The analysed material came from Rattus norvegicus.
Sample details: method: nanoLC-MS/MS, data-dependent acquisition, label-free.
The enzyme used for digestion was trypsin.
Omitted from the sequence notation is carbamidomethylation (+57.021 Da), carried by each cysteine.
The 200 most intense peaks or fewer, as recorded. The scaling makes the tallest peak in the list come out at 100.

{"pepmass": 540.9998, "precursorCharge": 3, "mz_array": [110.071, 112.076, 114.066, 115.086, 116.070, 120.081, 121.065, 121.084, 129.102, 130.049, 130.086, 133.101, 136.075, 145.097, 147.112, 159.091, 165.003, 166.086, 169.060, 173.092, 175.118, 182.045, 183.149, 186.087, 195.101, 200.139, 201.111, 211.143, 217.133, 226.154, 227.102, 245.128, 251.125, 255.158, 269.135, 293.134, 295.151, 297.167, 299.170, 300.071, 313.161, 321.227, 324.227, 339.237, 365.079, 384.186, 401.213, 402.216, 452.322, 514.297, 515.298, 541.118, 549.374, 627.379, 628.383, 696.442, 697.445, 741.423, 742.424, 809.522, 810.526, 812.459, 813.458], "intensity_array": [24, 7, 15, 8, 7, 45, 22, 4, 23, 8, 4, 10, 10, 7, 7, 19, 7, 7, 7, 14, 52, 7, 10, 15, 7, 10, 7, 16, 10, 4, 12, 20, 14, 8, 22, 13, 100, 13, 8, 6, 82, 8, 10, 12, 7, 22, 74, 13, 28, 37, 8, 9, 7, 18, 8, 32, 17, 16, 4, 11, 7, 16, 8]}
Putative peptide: KPLLPFIANLIPER (99%)
Modified residues: none | Elemental formula: C78H129N19O18 | Share of listed intensity explained: 45% | Bonds covered: 11 of 13 | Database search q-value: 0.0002 | Protein: RCG29588 (Prh1, A6IMC4) | Position in protein: 219-232 | Neutral mass: 1619.978 Da | Stretches of unproven order: K1-P2, P12-E13
Annotated peaks: 120.081 [F immonium], 121.084 [F immonium 13C], 175.118 [y1], 201.111 [y3^2+], 226.154 [b2], 299.170 [int(IAN)], 321.227 [b3-H2O], 324.227 [int(PLL)], 339.237 [b3], 384.186 [y3-NH3], 401.213 [y3], 402.216 [y3 13C], 452.322 [b4], 514.297 [y4], 515.298 [y4 13C], 549.374 [b5], 627.379 [y5], 628.383 [y5 13C], 696.442 [b6], 697.445 [b6 13C], 741.423 [y6], 742.424 [y6 13C], 809.522 [b7], 810.526 [b7 13C], 812.459 [y7], 813.458 [y7 13C]